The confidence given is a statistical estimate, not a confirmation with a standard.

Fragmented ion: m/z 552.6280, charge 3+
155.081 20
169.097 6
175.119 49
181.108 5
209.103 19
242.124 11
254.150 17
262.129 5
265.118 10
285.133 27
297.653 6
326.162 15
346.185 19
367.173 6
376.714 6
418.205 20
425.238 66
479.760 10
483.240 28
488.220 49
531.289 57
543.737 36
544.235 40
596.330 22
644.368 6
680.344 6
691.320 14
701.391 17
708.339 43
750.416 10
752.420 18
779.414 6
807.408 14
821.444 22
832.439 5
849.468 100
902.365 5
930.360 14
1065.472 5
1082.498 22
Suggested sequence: HAASLNGGVPGVLHGNR
Chance of being right: 0.99
Modified residues: none
Formula: C70H114N26O21
Theoretical neutral mass: 1654.8652 Da
Error: -1.8 ppm
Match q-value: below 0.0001
Neutral mass: 1654.862 Da
Stretches of unproven order: H1-A2, A3-S4, L5-N6, G11-V12, G15-N16
Peak annotations: 155.081: internal-PG, 175.119: y1, 181.108: a2, 209.103: b2, 242.124: y4++, 254.150: internal-GVP, 262.129: b3-H2O, 297.653: b6++, 326.162: b7++, 346.185: y3, 367.173: b4, 376.714: y7++, 425.238: y8++, 483.240: y4, 596.330: y5, 680.344: a8, 691.320: b8-NH3, 708.339: b8, 752.420: y7, 779.414: a9, 807.408: b9, 832.439: y8-NH3, 849.468: y8
Another precursor seems to contribute: APIKNEADNGLLNER/3 at m/z 551.96, with 169.097: b2, 418.205: y3, 531.289: y4, 644.368: y5, 701.391: y6

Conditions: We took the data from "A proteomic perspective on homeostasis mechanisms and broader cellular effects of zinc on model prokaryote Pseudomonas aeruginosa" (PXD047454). Sample species: Pseudomonas aeruginosa PAO1. Conditions of this sample: material: cells; medium: M9 minimal medium; time: 16 h (mid-log phase). Protease used: trypsin. MS used: Q Exactive.